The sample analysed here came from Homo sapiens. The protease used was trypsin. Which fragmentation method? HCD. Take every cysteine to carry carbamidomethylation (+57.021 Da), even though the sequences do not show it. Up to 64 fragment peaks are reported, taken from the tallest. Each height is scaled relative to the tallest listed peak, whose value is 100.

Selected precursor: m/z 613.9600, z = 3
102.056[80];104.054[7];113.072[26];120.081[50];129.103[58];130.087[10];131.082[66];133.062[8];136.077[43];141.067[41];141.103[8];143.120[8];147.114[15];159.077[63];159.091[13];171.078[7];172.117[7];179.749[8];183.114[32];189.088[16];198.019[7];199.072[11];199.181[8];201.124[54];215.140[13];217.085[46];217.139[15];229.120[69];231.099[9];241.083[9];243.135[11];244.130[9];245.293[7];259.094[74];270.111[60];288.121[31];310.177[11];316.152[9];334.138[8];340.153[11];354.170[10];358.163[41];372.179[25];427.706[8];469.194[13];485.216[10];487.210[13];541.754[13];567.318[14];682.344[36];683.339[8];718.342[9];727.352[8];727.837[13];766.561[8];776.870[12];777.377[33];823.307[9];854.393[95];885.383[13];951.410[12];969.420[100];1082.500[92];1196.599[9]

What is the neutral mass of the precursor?
That works out to 1838.858 Da: (m/z − 1.00728) × 3.

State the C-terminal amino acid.
K, lysine.

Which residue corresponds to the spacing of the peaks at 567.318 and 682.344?
That is a gap of 115.026, so it matches aspartate (D) (residue mass 115.027).

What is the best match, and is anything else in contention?
* ASEVEEILDGN[Deamidated]DEKYK (99%)

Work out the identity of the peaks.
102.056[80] imm E;104.054[7] unknown;113.072[26] unknown;120.081[50] unknown;129.103[58] y1-H2O;130.087[10] y1-NH3;131.082[66] a2;133.062[8] unknown;136.077[43] imm Y;141.067[41] b2-H2O;141.103[8] unknown;143.120[8] unknown;147.114[15] y1;159.077[63] b2;159.091[13] unknown;171.078[7] unknown;172.117[7] unknown;179.749[8] unknown;183.114[32] unknown;189.088[16] int SE-CO;198.019[7] unknown;199.072[11] int SE-H2O;199.181[8] unknown;201.124[54] int EV-CO;215.140[13] int EI-CO;217.085[46] int SE;217.139[15] unknown;229.120[69] int EV;231.099[9] int EE-CO;241.083[9] int EE-H2O;243.135[11] int EI;244.130[9] unknown;245.293[7] unknown;259.094[74] int EE;270.111[60] b3-H2O;288.121[31] b3;310.177[11] y2;316.152[9] int SEV;334.138[8] unknown;340.153[11] int EVE-H2O;354.170[10] int EEI-H2O;358.163[41] int EVE;372.179[25] int EEI;427.706[8] y7^2+;469.194[13] unknown;485.216[10] y8^2+;487.210[13] unknown;541.754[13] y9^2+;567.318[14] y4;682.344[36] y5;683.339[8] unknown;718.342[9] y12-H2O^2+;727.352[8] y12^2+;727.837[13] unknown;766.561[8] unknown;776.870[12] y13^2+;777.377[33] unknown;823.307[9] unknown;854.393[95] y7;885.383[13] unknown;951.410[12] y8-H2O;969.420[100] y8;1082.500[92] y9;1196.599[9] unknown

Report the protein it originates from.
SWI/SNF-related matrix-associated actin-dependent regulator of chromatin subfamily B member 1 (SMARCB1, Q12824), residues 93 to 108.

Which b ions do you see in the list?
b2 and b3.

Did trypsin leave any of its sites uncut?
Yes; the enzyme missed 1, after K14.

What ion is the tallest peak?
m/z 969.420 is labelled y8, which refers to the last 8 residues (DGNDEKYK), charge 1+.